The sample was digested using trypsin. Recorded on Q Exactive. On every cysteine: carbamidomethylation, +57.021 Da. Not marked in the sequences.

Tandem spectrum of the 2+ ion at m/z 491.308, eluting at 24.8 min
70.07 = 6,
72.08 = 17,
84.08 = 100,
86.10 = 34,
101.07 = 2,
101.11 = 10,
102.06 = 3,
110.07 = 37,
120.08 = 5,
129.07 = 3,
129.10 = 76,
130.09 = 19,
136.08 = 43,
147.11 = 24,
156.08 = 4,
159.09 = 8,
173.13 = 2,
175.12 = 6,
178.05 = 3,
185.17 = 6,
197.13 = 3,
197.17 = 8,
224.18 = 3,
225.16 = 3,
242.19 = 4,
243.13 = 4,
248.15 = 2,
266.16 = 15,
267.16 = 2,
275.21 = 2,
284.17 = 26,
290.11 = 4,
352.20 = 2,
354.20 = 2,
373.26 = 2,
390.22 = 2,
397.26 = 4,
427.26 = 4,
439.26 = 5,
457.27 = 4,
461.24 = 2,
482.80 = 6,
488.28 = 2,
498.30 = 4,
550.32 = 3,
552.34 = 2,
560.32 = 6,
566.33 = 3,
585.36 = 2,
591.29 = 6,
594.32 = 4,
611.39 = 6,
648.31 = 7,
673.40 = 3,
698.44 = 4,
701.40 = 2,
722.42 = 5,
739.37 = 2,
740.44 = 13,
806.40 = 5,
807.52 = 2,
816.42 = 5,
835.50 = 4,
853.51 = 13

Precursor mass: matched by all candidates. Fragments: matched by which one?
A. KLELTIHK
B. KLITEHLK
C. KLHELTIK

A, peptide KLELTIHK. How many b and y ions match? 12 for A, 9 for B and 7 for C.

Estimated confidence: 99%
Labelled peaks:
K-NH3 immonium 84.08
L/I immonium 86.10
a1 101.11
E immonium 102.06
H immonium 110.07
y1-H2O 129.10
y1-NH3 130.09
y1 147.11
b2-H2O 224.18
b2-NH3 225.16
b2 242.19
y2-H2O 266.16
y2 284.17
TIH internal 352.20
b3-NH3 354.20
y3 397.26
y7²⁺ 427.26
LELT internal 457.27
prec-NH3²⁺ 482.80
y4 498.30
b5 585.36
y5 611.39
b6 698.44
y6-H2O 722.42
y6 740.44
a7 807.52
b7 835.50
y7 853.51